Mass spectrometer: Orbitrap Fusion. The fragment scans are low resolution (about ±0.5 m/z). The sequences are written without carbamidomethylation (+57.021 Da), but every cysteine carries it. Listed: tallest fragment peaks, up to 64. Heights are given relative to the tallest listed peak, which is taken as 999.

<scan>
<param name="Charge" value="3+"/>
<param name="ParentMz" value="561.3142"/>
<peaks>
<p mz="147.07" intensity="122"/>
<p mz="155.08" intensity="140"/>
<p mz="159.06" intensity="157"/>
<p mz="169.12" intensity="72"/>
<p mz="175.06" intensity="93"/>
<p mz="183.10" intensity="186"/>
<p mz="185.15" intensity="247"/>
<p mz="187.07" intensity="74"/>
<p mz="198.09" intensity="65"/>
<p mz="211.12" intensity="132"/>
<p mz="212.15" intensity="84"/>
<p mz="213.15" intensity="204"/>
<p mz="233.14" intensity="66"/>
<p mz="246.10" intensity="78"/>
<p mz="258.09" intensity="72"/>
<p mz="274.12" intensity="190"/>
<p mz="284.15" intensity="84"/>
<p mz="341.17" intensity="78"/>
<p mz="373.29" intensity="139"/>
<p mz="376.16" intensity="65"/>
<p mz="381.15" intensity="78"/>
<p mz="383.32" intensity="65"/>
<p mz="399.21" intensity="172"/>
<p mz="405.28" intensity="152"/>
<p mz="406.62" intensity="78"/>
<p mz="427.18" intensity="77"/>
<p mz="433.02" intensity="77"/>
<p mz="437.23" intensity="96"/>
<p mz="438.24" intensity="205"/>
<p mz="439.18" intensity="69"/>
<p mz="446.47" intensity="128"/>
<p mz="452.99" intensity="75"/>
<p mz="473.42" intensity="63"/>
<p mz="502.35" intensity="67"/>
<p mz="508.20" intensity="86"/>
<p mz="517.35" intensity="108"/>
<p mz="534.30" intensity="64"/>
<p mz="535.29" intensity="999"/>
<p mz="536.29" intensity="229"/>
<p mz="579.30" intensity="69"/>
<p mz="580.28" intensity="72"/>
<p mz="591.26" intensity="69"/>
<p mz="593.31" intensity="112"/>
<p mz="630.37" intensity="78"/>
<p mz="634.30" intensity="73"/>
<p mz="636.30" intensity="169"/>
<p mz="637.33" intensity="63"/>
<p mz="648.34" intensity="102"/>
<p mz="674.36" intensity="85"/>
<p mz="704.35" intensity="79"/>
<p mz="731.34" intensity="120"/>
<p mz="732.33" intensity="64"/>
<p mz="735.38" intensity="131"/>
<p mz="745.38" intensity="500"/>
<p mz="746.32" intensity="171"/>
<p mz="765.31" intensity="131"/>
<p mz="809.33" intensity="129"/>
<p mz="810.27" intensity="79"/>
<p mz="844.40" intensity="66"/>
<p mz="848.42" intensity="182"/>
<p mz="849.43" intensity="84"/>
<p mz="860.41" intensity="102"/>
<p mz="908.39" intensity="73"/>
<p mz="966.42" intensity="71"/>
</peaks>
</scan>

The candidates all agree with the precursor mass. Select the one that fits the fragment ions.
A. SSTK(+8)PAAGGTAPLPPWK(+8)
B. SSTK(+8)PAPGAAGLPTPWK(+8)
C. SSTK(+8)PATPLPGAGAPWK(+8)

SSTK(+8)PAAGGTAPLPPWK(+8), option A. The counts of b and y ions that match are 14 for A, 8 for B and 11 for C.

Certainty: confident, 99%
Marked peaks: 147.07 [a2], 155.08 [y1], 159.06 [imm(W)], 175.06 [b2], 258.09 [b3-18], 341.17 [y2], 373.29 [y6(2+)], 383.32 [b9(2+)], 438.24 [y3], 439.18 [y3 13C], 535.29 [y4], 536.29 [y4 13C], 580.28 [b6], 630.37 [y5-18], 634.30 [b7-17], 636.30 [y13(2+)], 648.34 [y5], 745.38 [y6], 746.32 [y6 13C], 765.31 [b9], 848.42 [b10-18], 849.43 [b10-18 13C]